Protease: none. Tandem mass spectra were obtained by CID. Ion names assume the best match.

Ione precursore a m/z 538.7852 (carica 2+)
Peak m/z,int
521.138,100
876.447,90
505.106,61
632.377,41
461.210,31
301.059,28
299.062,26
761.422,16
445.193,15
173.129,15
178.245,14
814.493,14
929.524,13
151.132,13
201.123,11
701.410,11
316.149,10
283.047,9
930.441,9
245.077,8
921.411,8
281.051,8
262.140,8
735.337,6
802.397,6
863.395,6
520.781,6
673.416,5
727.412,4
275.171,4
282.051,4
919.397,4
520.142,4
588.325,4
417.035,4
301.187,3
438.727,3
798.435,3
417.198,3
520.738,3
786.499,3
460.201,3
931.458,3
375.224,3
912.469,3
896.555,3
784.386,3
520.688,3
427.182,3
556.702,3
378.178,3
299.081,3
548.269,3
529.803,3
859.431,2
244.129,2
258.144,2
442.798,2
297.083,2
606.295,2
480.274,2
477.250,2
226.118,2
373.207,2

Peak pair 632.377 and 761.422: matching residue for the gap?
The match is glutamate (E): gap 129.045, residue mass 129.043.

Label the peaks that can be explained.
y2 275.171, y5 632.377, y6 761.422, y7 876.447, y7++ 438.727, b2 201.123, b3 316.149, b4 445.193, b7 802.397, y2-NH3 258.144, b4-H2O 427.182, b7-H2O 784.386, a2 173.129, a4 417.198

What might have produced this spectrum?
* SLDEPFIQK (prob. 99%)
Likely also present: RLFGNILDK (2+, m/z 538.32): y2 262.140, y3 375.224, b5 588.325, b6 701.410, b7 814.493, b8 929.524